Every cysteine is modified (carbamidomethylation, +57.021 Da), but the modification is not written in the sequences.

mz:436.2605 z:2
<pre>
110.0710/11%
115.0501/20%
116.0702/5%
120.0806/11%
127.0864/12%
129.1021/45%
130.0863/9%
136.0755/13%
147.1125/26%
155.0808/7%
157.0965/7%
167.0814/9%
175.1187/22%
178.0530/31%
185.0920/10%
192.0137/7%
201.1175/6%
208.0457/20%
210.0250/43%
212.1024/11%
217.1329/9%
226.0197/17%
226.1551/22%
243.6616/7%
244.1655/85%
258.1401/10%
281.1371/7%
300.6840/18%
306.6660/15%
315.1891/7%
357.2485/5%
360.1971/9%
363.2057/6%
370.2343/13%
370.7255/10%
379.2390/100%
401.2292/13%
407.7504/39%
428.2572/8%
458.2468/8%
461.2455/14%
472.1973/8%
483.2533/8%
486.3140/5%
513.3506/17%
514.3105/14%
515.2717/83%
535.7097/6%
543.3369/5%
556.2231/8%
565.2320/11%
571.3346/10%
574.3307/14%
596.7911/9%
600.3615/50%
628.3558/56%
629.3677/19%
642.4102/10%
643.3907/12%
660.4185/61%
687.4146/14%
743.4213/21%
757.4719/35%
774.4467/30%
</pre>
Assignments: 120.08 [immonium F], 129.10 [y1-H2O], 130.09 [y1-NH3], 147.11 [y1], 212.10 [b2], 226.16 [y2-H2O], 244.17 [y2], 258.14 [b4^2], 357.25 [y3], 363.21 [b6^2], 370.73 [y6-NH3^2], 379.24 [y6^2], 401.23 [internal PFR], 513.35 [y4], 514.31 [internal PFRI], 515.27 [b4], 600.36 [a5], 628.36 [b5], 643.39 [y5-NH3], 660.42 [y5], 757.47 [y6]
First choice: NPFRIPK
ID confidence: 0.99
Other possibilities: n/a
Modified residues: none; Chemical formula: C41H66N12O9; Monoisotopic mass: 870.5076 Da; Share of listed intensity explained: 54%; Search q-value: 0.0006

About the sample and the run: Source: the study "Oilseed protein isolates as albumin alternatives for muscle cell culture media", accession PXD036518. The sample: organism: Brassica napus; material: rapeseed protein isolate; extract: alkaline extraction, acid precipitation, soluble at pH 7.2, ultrafiltration 3 kDa. The proteins underwent trypsin digestion. MS instrument: Orbitrap Exploris 480 | fragmentation: HCD.